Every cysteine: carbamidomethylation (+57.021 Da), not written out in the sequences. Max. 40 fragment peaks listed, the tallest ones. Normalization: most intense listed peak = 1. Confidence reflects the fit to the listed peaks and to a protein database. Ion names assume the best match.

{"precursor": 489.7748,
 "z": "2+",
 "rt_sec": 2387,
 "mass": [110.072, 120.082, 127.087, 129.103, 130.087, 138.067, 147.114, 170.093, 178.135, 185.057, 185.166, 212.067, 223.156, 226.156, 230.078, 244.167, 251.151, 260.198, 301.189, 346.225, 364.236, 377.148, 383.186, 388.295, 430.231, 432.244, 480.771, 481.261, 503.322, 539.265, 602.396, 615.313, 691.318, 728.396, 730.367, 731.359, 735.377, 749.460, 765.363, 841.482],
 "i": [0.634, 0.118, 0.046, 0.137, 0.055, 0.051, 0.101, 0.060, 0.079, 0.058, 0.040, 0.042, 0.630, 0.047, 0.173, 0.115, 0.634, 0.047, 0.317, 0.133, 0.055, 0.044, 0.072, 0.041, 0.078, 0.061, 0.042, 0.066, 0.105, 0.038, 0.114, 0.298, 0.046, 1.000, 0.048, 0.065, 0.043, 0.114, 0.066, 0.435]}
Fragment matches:
| m/z | ion |
|---|---|
| 110.072 | immonium H |
| 129.103 | y1-18 |
| 130.087 | y1-17 |
| 147.114 | y1 |
| 223.156 | a2 |
| 226.156 | y2-18 |
| 244.167 | y2 |
| 251.151 | b2 |
| 301.189 | y3 |
| 346.225 | b3-18 |
| 364.236 | b3 |
| 430.231 | y4 |
| 480.771 | p-18(2+) |
| 481.261 | p-17(2+) |
| 615.313 | y6 |
| 728.396 | y7 |
| 735.377 | b7 |
| 841.482 | y8 |
Candidate: HLLGQEGPK (almost certain, 99%)
Elemental formula: C43H71N13O13 | Calculated monoisotopic mass: 977.5294 Da | Mass error: +5.7 ppm | Matched intensity: 76% | Bond coverage: 7 of 8 | Protein: Coatomer subunit gamma-1 (COPG1, Q9Y678) | Location: 457-465 | Protein's organism: Homo sapiens | Neutral mass: 977.535 Da | Order taken from the database: G4-Q5

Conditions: Sample from Homo sapiens. Fragment ions were generated by HCD.